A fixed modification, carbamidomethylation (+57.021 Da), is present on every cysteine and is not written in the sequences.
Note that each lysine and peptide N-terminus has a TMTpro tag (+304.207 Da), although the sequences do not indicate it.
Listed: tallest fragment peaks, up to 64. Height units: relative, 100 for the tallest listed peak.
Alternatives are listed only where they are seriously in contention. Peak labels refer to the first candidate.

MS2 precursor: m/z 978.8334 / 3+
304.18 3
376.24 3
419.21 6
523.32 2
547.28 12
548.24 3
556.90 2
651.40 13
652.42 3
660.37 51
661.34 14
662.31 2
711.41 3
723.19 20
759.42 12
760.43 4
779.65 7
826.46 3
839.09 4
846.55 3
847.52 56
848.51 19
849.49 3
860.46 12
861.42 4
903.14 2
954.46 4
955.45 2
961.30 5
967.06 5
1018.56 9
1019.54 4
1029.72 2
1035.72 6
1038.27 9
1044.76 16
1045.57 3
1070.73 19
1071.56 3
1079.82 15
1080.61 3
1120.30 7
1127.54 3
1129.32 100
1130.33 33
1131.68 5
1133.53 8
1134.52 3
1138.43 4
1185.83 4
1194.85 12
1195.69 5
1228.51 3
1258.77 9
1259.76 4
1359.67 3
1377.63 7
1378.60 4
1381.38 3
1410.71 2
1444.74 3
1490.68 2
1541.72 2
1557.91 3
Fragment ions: y2 = 304.18, b1 = 376.24, y3 = 419.21, b2 = 523.32, y4 = 547.28, y4 isotope = 548.24, b4 = 651.40, b4 isotope = 652.42, y5 = 660.37, y5 isotope = 661.34, b11++ = 723.19, y6 = 759.42, y6 isotope = 760.43, b12++ = 779.65, y14++ = 839.09, b6 = 847.52, b6 isotope = 848.51, y7 = 860.46, y7 isotope = 861.42, y15++ = 903.14, y9 = 1018.56, y9 isotope = 1019.54, b17++ = 1038.27, y18++ = 1044.76, b18-H2O++ = 1079.82, b19-H2O++ = 1129.32, y10 = 1133.53, y10 isotope = 1134.52, b20++ = 1194.85, b10 = 1258.77, b10 isotope = 1259.76, y12-H2O = 1359.67, y12 = 1377.63, y12 isotope = 1378.60, b11 = 1444.74, y13 = 1490.68, b12 = 1557.91
Possible sequences:
1) AFGAPVPSVQWLDEDGTTVLQDER (very high, 99%)
Mods: only the fixed ones | Matched intensity: 77% | Bonds covered: 16 of 23 | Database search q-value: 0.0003 | From protein: Neural cell adhesion molecule L1 (L1CAM, P32004) | Precursor neutral mass: 2933.478 Da | Order taken from the database: G3-A4, P5-V6, P7-V9, D13-E14, G16-T17, E23-R24

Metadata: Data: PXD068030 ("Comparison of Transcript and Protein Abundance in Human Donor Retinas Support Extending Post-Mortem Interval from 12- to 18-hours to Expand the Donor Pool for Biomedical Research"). The material is from Homo sapiens. Sample details: material: retina (macular punch inferior to fovea); mixed in multiplex: post-mortem interval 12 h and 18 h, 7 donors; fraction: high pH fraction 23% acetonitrile. Protein cleavage by trypsin. The mass spectrometer used was Orbitrap Eclipse, with CID as the fragmentation method. Low-resolution MS/MS; allow 0.5 m/z on fragment masses.